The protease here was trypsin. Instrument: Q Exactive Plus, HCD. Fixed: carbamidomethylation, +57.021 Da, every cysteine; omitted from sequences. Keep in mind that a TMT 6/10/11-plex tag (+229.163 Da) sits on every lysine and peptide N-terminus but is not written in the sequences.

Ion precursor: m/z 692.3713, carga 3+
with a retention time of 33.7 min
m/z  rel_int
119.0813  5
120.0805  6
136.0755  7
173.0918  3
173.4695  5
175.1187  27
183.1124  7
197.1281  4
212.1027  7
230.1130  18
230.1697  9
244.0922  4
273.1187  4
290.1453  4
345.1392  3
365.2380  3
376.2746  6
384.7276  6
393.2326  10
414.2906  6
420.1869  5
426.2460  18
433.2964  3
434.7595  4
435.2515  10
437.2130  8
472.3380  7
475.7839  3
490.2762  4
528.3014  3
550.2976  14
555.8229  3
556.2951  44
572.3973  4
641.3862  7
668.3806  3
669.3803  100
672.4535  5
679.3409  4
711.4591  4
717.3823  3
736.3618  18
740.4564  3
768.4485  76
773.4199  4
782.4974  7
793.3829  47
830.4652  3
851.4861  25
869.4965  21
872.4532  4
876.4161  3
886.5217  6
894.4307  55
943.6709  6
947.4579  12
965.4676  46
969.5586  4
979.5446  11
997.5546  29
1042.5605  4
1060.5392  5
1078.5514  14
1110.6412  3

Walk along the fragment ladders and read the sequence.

Precursor record: m/z 692.3713 | charge 3+ | neutral mass 2074.092 Da.

The y ions, taken from the C-terminus, build up from water plus a proton (19.018):
y1 175.1187: +156.1009 = R
y2 290.1453: +115.0266 = D
y3 437.2130: +147.0677 = F
y4 550.2976: +113.0846 = L/I
y5 679.3409: +129.0433 = E
y6 736.3618: +57.0209 = G
y7 793.3829: +57.0211 = G
y8 894.4307: +101.0478 = T
y9 965.4676: +71.0369 = A
y10 1078.5514: +113.0838 = L/I
Difference between MH+ and the last y ion: 996.55 = residues left unassigned

b series, reading in from the N-terminus, initial value a proton (1.007):
b1 393.2326: +392.2253 = Y with the terminal +229.16
b2 556.2951: +163.0625 = Y
b3 669.3803: +113.0852 = L/I
b4 768.4485: +99.0682 = V
b5 869.4965: +101.0480 = T
b6 997.5546: +128.0581 = Q
b7 1110.6412: +113.0866 = L/I

This spectrum was matched to YYIVTQLATGGELFDR, which has a computed mass of 2074.094 Da. Telling L from I takes more than these masses.

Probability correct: 99%
Fragment assignments: 175.1187 (y1 +R), 290.1453 (y2 +D), 437.2130 (y3 +F), 550.2976 (y4 +L), 679.3409 (y5 +E), 736.3618 (y6 +G), 793.3829 (y7 +G), 894.4307 (y8 +T), 965.4676 (y9 +A), 1078.5514 (y10 +L), 393.2326 (b1 +Y), 556.2951 (b2 +Y), 669.3803 (b3 +I), 768.4485 (b4 +V), 869.4965 (b5 +T), 997.5546 (b6 +Q), 1110.6412 (b7 +L), 273.1187 (y2-NH3), 420.1869 (y3-NH3), 876.4161 (y8-H2O), 947.4579 (y9-H2O), 1060.5392 (y10-H2O), 851.4861 (b5-H2O), 979.5446 (b6-H2O), 365.2380 (a1), 528.3014 (a2), 641.3862 (a3), 740.4564 (a4), 969.5586 (a6), 173.0918 (internal-AT), 212.1027 (internal-TQ-H2O), 230.1130 (internal-TQ), 244.0922 (internal-GGE), 345.1392 (internal-TGGE), 120.0805 (F immonium), 136.0755 (Y immonium), 230.1697 (intact tag)